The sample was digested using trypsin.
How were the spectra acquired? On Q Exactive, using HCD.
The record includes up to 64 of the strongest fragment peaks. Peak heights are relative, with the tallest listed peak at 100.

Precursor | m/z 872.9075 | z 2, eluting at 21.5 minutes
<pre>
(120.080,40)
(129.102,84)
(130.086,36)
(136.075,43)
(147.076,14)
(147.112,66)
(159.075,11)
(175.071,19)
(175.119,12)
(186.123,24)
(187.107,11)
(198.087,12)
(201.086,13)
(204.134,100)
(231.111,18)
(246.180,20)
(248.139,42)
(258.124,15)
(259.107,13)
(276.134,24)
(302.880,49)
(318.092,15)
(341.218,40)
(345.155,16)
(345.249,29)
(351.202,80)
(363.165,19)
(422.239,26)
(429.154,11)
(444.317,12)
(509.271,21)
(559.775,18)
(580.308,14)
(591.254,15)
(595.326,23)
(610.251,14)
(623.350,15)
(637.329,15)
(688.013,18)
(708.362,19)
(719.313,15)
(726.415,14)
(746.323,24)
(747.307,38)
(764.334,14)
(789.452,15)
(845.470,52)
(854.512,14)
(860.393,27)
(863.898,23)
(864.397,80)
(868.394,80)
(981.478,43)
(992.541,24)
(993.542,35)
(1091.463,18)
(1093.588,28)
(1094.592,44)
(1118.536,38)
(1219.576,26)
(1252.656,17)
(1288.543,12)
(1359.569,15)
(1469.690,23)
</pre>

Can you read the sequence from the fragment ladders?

The precursor ion (m/z 872.9075, charge 2+) has a neutral mass of 1743.800 Da.

y ions: C-terminus first, starting mass water plus a proton (19.018):
y1 147.112: +128.094 = K
y2 204.134: +57.022 = G
y3 351.202: +147.068 = F
y4 422.239: +71.037 = A
y5 509.271: +87.032 = S
y6 580.308: +71.037 = A
y7 637.329: +57.021 = G
y8 708.362: +71.033 = A
y9 868.394: +160.032 = C(+57.02)
y10 981.478: +113.084 = L/I
y11 1118.536: +137.058 = H
y12 1219.576: +101.040 = T
y14 1469.690: +250.114 = perhaps S + Y (order unknown)
From the final y ion to the full peptide (MH+): 275.12 = perhaps F + Q, or K + M(+15.99) (order unknown)

The b ions, taken from the N-terminus, build up from a proton (1.007):
b2 276.134: +275.127 = perhaps F + Q, or K + M(+15.99) (order unknown)
b3 363.165: +87.031 = S
b(n) 764.334: +401.169 = an unresolved gap

b 363.165 plus y 1219.576 differs from the neutral mass plus two protons by 163.07 = Y

From these steps alone: [275.127 Da]SYTHLC(cam)AGASAFGK. L stands for leucine or isoleucine, which have the same mass.

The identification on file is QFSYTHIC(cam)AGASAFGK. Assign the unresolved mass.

Gap 275.127 -> QF (275.127)
The peptide's calculated mass is 1743.804 Da.

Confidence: 99%
Ion assignments: 120.080 = Imm-F, 129.102 = y1-H2O, 130.086 = y1-NH3, 136.075 = Imm-Y, 147.112 = y1, 159.075 = int(AS), 186.123 = y2-H2O, 187.107 = y2-NH3, 204.134 = y2, 248.139 = a2, 258.124 = b2-H2O, 259.107 = b2-NH3, 276.134 = b2, 345.155 = b3-H2O, 351.202 = y3, 363.165 = b3, 422.239 = y4, 509.271 = y5, 559.775 = y11^2, 580.308 = y6, 610.251 = b5-NH3, 637.329 = y7, 708.362 = y8, 746.323 = b6-H2O, 747.307 = b6-NH3, 764.334 = b6, 860.393 = b7-NH3, 863.898 = precursor-H2O^2, 864.397 = precursor-NH3^2, 868.394 = y9, 981.478 = y10, 1091.463 = b9-NH3, 1118.536 = y11, 1219.576 = y12, 1469.690 = y14